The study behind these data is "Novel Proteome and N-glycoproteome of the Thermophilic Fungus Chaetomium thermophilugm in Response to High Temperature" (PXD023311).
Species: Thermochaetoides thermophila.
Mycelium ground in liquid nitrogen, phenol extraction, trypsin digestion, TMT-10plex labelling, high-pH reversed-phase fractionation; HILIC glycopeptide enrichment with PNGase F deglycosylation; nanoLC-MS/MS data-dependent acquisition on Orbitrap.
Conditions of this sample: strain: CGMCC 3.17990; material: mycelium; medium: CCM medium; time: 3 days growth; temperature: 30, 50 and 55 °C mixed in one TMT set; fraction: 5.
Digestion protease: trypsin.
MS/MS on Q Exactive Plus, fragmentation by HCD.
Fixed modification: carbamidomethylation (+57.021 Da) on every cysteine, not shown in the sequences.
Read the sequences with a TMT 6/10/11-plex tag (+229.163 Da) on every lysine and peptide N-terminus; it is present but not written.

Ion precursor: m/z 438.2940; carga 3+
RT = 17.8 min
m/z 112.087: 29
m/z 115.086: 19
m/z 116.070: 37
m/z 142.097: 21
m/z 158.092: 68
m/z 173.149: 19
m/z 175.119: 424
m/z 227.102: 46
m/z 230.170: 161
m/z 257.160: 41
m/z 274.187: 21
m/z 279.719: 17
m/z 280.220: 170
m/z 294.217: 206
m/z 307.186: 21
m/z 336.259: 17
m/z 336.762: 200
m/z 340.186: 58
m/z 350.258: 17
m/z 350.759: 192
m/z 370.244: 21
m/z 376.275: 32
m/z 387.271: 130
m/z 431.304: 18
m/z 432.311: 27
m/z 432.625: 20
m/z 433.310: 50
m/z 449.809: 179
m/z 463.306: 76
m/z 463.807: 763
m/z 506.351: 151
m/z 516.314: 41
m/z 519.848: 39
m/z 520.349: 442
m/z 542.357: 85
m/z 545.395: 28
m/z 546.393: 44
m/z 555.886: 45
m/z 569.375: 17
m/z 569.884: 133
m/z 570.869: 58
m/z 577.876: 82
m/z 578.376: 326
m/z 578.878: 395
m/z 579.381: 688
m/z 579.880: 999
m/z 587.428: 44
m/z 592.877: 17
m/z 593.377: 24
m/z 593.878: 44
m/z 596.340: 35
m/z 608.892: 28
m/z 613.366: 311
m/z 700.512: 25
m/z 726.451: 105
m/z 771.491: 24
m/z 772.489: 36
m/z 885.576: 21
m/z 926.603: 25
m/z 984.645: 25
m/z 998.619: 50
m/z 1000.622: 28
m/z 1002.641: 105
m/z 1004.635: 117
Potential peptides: {"KLPELVR": "high, 99%"}
Mods: only the fixed ones
Precursor error: -3.2 ppm
Matched intensity: 43%
Bonds covered: 6 of 6
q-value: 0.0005
Annotation:
mz,ion
112.09,Imm-R-NH3
158.09,y1-NH3
175.12,y1
230.17,intact tag
257.16,y2-NH3
274.19,y2
294.22,b1++
307.19,y5++
340.19,int LPE
350.76,b2++
370.24,y3-NH3
387.27,y3
463.81,b4++
516.31,y4
520.35,b5++
569.88,b6++
587.43,b1
596.34,y5-NH3
613.37,y5
700.51,b2
726.45,y6
926.60,b4